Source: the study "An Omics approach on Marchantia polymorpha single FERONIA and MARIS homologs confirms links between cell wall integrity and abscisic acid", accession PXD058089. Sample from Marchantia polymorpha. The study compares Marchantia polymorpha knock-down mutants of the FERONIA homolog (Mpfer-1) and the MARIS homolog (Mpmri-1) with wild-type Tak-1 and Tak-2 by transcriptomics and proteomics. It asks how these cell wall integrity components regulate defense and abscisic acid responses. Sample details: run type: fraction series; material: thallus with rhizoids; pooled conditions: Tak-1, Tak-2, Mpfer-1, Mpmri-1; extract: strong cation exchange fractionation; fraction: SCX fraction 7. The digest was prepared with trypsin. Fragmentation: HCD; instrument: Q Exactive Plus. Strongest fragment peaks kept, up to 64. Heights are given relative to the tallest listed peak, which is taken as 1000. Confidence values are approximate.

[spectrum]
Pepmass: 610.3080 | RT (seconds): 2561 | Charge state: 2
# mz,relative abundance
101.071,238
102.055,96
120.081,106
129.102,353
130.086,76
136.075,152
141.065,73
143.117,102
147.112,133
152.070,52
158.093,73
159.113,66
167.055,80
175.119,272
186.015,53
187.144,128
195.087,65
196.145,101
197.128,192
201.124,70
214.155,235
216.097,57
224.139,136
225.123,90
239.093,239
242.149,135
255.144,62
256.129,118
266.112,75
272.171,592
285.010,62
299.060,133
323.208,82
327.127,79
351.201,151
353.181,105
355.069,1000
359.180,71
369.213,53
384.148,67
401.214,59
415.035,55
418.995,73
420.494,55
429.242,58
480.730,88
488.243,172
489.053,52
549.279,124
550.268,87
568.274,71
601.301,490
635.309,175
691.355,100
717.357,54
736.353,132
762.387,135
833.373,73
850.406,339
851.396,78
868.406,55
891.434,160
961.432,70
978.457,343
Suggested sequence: QLQNTFSEPR
Confidence in the match: 0.99
Also possible: none
Modified residues: none
Elemental formula: C52H82N16O18
Precursor error: +1.8 ppm
Intensity explained: 46%
Protein: Small ribosomal subunit protein uS2 (AXG93_4751s1100, A0A176VH07)
Protein positions: 106-115
Neutral mass: 1218.601 Da
Peptide ends: one end was not made by the enzyme
Order not fixed by the main ion series: Q1-L2
Explained peaks: 101.071 a1, 102.055 imm E, 120.081 imm F, 158.093 y1-NH3, 175.119 y1, 214.155 a2, 216.097 int(NT), 224.139 b2-H2O, 225.123 b2-NH3, 242.149 b2, 255.144 y2-NH3, 272.171 y2, 353.181 b3-NH3, 401.214 y3, 480.730 y8-H2O²⁺, 488.243 y4, 568.274 b5-NH3, 601.301 precursor-H2O²⁺, 635.309 y5, 736.353 y6, 833.373 y7-NH3, 850.406 y7, 961.432 y8-NH3, 978.457 y8